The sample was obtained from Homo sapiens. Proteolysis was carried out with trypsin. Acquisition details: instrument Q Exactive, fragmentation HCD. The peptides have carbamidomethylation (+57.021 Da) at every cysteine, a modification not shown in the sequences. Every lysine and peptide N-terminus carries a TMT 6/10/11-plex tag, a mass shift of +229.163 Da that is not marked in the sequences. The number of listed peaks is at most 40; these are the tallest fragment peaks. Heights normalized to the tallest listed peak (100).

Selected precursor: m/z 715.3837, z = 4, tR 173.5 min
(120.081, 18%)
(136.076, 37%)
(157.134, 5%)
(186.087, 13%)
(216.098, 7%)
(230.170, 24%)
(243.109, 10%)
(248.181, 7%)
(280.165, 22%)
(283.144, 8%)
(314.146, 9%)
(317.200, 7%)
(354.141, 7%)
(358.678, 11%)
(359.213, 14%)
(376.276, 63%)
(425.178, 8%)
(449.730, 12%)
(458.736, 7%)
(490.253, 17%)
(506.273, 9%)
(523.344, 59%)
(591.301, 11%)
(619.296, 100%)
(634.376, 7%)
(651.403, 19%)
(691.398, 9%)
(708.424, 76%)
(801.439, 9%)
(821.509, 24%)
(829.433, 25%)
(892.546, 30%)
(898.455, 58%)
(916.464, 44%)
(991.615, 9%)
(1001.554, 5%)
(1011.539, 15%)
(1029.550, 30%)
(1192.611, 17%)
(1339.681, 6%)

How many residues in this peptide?
22 residues long.

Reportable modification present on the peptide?
No modifications to list.

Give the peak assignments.
376.276 y1; 523.344 y2; 651.403 y3; 708.424 y4; 821.509 y5; 892.546 y6; 991.615 y7; 359.213 b1; 490.253 b2; 619.296 b3; 829.433 b5; 916.464 b6; 1029.550 b7; 1192.611 b8; 1339.681 b9; 634.376 y3-NH3; 691.398 y4-NH3; 898.455 b6-H2O; 1011.539 b7-H2O; 591.301 a3; 801.439 a5; 1001.554 a7; 186.087 QG internal; 216.098 SQ internal; 243.109 QGG internal; 314.146 GGQA internal; 120.081 imm(F); 136.076 imm(Y); 230.170 whole tag

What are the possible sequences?
  EMEPISIYFSQGGQAVAIGQFK [0.99]

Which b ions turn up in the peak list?
b1, b2, b3, b5, b6, b7, b8 and b9.

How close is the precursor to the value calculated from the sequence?
Error -1.2 ppm vs. calculated m/z 715.3845.